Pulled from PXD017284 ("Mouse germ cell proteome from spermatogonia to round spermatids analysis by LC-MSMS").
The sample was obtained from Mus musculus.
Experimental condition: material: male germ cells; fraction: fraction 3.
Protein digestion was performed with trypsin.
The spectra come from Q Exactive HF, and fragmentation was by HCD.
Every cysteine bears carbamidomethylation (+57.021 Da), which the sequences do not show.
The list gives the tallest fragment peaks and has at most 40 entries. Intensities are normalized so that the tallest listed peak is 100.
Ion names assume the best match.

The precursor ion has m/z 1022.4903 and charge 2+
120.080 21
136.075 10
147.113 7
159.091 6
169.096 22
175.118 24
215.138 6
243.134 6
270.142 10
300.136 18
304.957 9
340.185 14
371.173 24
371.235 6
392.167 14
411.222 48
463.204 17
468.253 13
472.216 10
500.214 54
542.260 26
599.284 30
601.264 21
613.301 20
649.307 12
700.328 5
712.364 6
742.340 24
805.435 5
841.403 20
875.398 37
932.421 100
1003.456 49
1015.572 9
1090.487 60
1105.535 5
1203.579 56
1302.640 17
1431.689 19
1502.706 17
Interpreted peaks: {"y1+ +R": 175.118, "y3+ +GC": 392.167, "y4+ +A": 463.204, "y6+ +SV": 649.307, "y8+ +PE": 875.398, "y9+ +G": 932.421, "y10+ +A": 1003.456, "y11+ +S": 1090.487, "y12+ +L": 1203.579, "y13+ +V": 1302.640, "y14+ +E": 1431.689, "y15+ +A": 1502.706, "b2+ +[+42.0106]-VT": 243.134, "b3+ +P": 340.185, "b4+ +A": 411.222, "b5+ +M": 542.260, "b6+ +A": 613.301, "b7+ +E": 742.340, "b8+ +V": 841.403, "a2+": 215.138, "int(PA)": 169.096, "int(TPA)": 270.142, "int(PAM)": 300.136, "int(PAMA)": 371.173, "int(PAMAE)": 500.214, "int(PAMAEV)": 599.284}
Peptide candidates:
1. [+42.0106]-VTPAMAEVLSAGPESVAGCR, 99%
PTMs: acetylation on the N-terminus
Formula: C85H142N24O30S2
Calculated monoisotopic mass: 2042.9765 Da
Protein: Exosome complex component RRP40 (Exosc3, A0A1S6GWI6)